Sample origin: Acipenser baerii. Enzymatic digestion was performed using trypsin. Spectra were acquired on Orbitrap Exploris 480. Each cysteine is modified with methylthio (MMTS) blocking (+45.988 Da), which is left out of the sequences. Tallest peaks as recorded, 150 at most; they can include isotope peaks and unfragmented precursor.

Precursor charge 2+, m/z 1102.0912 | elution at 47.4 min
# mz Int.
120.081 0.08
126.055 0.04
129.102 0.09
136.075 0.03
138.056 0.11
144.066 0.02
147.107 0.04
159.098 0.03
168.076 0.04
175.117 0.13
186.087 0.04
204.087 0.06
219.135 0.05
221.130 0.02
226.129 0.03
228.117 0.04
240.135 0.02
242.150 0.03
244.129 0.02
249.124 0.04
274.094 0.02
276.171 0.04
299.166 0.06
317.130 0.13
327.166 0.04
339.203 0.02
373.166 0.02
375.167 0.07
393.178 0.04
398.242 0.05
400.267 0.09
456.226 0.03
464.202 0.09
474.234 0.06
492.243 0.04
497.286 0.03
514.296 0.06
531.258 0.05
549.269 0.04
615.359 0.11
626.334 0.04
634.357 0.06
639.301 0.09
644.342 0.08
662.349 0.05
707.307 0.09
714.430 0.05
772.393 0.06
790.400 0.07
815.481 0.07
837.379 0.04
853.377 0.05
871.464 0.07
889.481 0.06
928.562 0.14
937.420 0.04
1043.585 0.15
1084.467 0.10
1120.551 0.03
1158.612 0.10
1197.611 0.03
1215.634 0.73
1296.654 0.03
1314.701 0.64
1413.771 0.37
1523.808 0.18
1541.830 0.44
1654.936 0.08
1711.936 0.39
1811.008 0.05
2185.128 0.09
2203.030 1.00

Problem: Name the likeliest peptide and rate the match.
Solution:
1. FTGSVGIQVVGDDLTVTNPKR: 99%

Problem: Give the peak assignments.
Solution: Imm-F 120.081 | y1 175.117 | a2 221.130 | internal IQ 242.150 | internal GSV 244.129 | b2 249.124 | b4-18 375.167 | b4 393.178 | internal VGIQ 398.242 | y3 400.267 | b5-18 474.234 | b5 492.243 | y4-17 497.286 | b6-18 531.258 | b6 549.269 | y5 615.359 | a7 634.357 | b7-18 644.342 | b7 662.349 | y6 714.430 | b8-18 772.393 | y7 815.481 | b9-18 871.464 | b9 889.481 | y8 928.562 | y9 1043.585 | y10 1158.612 | y11-18 1197.611 | y11 1215.634 | y12 1314.701 | y13 1413.771 | y14-18 1523.808 | y14 1541.830 | y16 1711.936 | y17 1811.008

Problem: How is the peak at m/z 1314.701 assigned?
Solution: The ion observed at m/z 1314.701 is y12. It represents the last 12 residues (VGDDLTVTNPKR), charge 1+.